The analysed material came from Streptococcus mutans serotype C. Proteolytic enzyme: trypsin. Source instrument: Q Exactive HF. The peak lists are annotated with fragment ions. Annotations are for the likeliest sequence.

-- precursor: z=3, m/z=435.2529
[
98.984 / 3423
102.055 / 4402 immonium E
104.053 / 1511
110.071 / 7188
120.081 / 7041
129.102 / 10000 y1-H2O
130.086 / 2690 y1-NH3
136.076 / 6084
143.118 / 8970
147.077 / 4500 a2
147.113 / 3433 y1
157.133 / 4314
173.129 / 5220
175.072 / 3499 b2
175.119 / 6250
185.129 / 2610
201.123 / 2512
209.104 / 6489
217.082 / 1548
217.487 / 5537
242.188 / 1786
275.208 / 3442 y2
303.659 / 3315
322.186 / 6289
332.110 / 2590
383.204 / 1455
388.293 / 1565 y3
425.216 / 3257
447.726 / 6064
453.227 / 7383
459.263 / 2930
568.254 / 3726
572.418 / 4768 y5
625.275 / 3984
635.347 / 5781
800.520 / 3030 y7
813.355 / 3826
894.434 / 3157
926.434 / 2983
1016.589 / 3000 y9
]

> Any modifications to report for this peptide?
The answer is no.

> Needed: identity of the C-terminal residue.
Lysine [K].

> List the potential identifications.
SSISEDIAIIKK, probability 99%

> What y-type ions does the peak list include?
y1, y2, y3, y5, y7 and y9.